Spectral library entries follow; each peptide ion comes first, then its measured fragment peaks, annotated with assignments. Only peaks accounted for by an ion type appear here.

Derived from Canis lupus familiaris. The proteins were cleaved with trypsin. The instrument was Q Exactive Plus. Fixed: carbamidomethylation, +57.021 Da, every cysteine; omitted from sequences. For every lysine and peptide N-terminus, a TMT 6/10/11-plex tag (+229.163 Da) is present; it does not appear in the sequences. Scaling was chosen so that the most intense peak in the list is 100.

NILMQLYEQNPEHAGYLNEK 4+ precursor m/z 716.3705
101.071 21 immonium Q
102.055 8 immonium E
104.053 30 immonium M
110.072 100 immonium H
136.076 91 immonium Y
209.104 7 internal-HA
230.170 59 cleaved tag
260.107 10 internal-MQ
293.112 6 internal-YE
344.214 18 b1
376.276 44 y1
429.302 10 a2
457.297 46 b2
505.319 18 y2
570.381 75 b3
580.815 13 y8++
619.361 33 y3
693.864 16 y10++
701.422 32 b4
732.446 12 y4
829.485 62 b5
879.434 6 y13++
942.568 19 b6
952.536 18 y6
960.969 8 y14++
1023.566 17 y7
1160.634 6 y8
Assignment confidence: 90%

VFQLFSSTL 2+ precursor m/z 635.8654
101.071 6 immonium Q
120.081 100 immonium F
132.102 9 y1
171.076 7 internal-ST-H2O
189.087 5 internal-ST
215.139 8 y2-H2O
230.170 23 cleaved tag
233.148 15 y2
235.106 5 internal-FS
301.243 6 a1
329.236 14 b1
476.309 15 b2
576.366 8 a3
604.365 50 b3
689.452 6 a4
717.448 46 b4
836.519 3 a5
864.514 11 b5
951.546 8 b6
Assignment confidence: 99%

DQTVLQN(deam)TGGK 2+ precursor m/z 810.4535
101.071 10 immonium Q
230.170 100 cleaved tag
345.197 52 b1
376.276 22 y1
433.296 13 y2
445.262 9 a2
473.256 33 b2
490.318 23 y3
546.309 15 a3
574.303 46 b3
591.367 60 y4
645.382 12 a4
673.372 47 b4
706.393 25 y5
786.456 29 b5
801.448 19 precursor-H2O++
817.423 7 y6-NH3
834.452 22 y6
914.518 15 b6
947.537 31 y7
1029.542 28 b7
1046.603 12 y8
1147.657 10 y9
1275.708 7 y10
Assignment confidence: 99%

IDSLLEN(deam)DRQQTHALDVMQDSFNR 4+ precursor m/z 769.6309
101.071 7 immonium Q
102.055 7 immonium E
104.053 5 immonium M
110.072 100 immonium H
120.081 16 immonium F
175.119 17 y1
230.170 36 cleaved tag
272.135 7 y2-NH3
343.255 5 b1
419.202 8 y3-NH3
458.282 12 b2
523.263 33 y4
545.314 12 b3
594.305 19 b13+++
617.984 17 b14+++
638.289 18 y5
658.398 23 b4
694.021 60 b16+++
727.045 6 b17+++
749.314 7 y6-NH3
766.347 29 y6
771.898 14 b11++
822.425 29 b12++
890.955 5 b13++
897.387 33 y7
900.531 8 b6
996.453 16 y8
1015.550 26 b7
1040.533 8 b16++
1111.482 20 y9
1224.568 16 y10
1295.601 8 y11
Assignment confidence: 95%

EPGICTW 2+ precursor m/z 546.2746
102.056 14 immonium E
133.043 47 immonium C(cam)
159.092 40 immonium W
205.097 59 y1
230.170 100 cleaved tag
268.166 8 internal-PGI
306.145 29 y2
331.218 32 a1
359.213 88 b1
428.196 7 internal-PGIC
485.293 7 a3
513.287 100 b3
598.376 51 a4
626.371 59 b4
758.406 11 a5
786.402 21 b5
Assignment confidence: 95%